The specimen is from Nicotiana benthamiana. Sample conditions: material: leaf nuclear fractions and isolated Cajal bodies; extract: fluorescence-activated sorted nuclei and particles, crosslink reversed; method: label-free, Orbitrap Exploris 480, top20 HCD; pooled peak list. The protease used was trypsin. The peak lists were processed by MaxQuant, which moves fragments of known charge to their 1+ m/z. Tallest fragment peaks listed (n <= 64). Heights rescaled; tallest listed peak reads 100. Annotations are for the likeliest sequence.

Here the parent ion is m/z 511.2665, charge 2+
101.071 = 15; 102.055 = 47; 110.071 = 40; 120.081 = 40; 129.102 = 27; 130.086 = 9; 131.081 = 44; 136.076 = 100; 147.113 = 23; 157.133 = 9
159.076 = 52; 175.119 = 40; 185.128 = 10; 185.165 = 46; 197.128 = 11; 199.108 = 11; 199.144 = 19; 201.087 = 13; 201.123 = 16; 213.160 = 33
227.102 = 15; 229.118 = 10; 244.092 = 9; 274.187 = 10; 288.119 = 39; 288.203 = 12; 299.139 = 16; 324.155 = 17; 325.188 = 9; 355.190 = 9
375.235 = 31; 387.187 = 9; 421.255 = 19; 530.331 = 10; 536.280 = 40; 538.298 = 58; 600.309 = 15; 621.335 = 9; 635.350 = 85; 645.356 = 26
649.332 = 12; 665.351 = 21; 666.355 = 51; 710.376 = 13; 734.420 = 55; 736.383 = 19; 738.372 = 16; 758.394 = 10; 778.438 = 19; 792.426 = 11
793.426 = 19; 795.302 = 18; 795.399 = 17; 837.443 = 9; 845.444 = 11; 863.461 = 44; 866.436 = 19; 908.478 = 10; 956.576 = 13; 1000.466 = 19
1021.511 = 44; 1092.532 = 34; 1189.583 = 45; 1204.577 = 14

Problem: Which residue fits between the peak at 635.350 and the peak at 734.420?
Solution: The step is 99.070; valine (V) has residue mass 99.068 and matches it.

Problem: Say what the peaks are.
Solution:
| m/z | ion |
|---|---|
| 175.119 | y1 +R |
| 274.187 | y2 +V |
| 421.255 | y3 +F |
| 536.280 | y4 +D |
| 635.350 | y5 +V |
| 734.420 | y6 +V |
| 863.461 | y7 +E |
| 159.076 | b2 +SA |
| 288.119 | b3 +E |
| 387.187 | b4 +V |
| 845.444 | y7-H2O |
| 131.081 | a2 |
| 102.055 | Imm-E |
| 120.081 | Imm-F |

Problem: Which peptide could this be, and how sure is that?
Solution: SAEVVDFVR (90%)